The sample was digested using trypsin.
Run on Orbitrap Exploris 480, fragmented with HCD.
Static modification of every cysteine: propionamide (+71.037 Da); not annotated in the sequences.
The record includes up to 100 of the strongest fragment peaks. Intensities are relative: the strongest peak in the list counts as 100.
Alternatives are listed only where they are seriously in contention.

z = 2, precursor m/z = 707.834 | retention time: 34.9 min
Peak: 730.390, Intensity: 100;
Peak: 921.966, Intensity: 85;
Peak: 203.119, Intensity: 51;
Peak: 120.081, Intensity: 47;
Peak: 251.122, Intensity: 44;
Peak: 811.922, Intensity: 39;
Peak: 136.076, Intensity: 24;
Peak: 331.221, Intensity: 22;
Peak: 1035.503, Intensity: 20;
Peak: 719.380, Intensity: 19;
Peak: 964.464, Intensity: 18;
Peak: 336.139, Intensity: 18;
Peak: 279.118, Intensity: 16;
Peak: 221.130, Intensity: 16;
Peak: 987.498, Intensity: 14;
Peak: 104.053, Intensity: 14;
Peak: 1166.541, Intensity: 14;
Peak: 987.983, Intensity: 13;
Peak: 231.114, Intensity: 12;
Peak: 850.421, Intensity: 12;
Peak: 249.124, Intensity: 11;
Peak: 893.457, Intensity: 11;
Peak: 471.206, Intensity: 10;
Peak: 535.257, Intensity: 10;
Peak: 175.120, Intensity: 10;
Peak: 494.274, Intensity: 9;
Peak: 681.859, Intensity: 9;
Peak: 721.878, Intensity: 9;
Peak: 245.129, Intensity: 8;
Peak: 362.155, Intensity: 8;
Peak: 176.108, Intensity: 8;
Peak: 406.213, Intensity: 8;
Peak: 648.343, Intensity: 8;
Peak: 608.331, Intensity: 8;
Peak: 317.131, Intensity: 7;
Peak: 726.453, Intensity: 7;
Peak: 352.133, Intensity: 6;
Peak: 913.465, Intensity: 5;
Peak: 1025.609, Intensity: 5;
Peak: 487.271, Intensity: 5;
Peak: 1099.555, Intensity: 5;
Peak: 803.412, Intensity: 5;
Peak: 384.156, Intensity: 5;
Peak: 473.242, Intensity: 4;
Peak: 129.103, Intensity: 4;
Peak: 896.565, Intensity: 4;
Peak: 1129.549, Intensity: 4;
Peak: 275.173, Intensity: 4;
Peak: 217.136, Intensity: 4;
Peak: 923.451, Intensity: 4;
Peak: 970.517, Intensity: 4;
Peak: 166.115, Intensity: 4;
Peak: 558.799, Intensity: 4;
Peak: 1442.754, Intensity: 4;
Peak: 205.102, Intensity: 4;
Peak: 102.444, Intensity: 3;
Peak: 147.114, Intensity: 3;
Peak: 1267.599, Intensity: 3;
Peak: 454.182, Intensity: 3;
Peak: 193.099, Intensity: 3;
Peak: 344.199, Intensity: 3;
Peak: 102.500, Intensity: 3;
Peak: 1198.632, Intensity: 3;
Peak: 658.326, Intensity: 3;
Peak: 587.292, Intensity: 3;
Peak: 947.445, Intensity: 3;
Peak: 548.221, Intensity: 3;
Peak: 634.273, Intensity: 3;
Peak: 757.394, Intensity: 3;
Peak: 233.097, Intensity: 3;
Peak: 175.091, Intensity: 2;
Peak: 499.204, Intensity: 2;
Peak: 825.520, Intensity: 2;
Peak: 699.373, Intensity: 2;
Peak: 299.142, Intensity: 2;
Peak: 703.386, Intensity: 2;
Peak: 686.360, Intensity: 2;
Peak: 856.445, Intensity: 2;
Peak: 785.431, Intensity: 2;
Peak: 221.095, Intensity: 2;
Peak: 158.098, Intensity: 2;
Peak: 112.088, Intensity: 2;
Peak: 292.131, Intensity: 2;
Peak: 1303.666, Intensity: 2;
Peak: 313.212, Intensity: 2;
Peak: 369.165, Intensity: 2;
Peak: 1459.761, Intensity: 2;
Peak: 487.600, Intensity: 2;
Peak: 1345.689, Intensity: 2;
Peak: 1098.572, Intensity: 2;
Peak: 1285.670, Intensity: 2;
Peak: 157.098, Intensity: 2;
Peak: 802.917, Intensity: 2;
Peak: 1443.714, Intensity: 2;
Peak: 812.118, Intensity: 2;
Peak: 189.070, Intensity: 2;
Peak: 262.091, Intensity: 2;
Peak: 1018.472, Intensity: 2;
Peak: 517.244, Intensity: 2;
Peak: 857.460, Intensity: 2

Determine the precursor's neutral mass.
1413.653 Da, i.e. (m/z − 1.00728) × 2.

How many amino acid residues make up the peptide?
The peptide is 13 residues long.

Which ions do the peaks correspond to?
147.114 (y1), 275.173 (y3), 406.213 (y4), 535.257 (y5), 648.343 (y6), 719.380 (y7), 850.421 (y8), 964.464 (y9), 1035.503 (y10), 1166.541 (y11), 1267.599 (y12), 249.124 (b2), 129.103 (y1-18), 517.244 (y5-18), 947.445 (y9-17), 1018.472 (y10-17), 231.114 (b2-18), 362.155 (b3-18), 548.221 (b5-17), 221.130 (a2), 317.131 (int. MAN), 104.053 (immonium M), 120.081 (immonium F)

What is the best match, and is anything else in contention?
FTMANMAIEMGAK [secure, 99%]

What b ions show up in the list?
b2.

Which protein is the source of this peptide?
3-isopropylmalate dehydratase large subunit (leuC, A0A1M6ISZ5, Desulfofundulus thermosubterraneus), residues 209 to 221.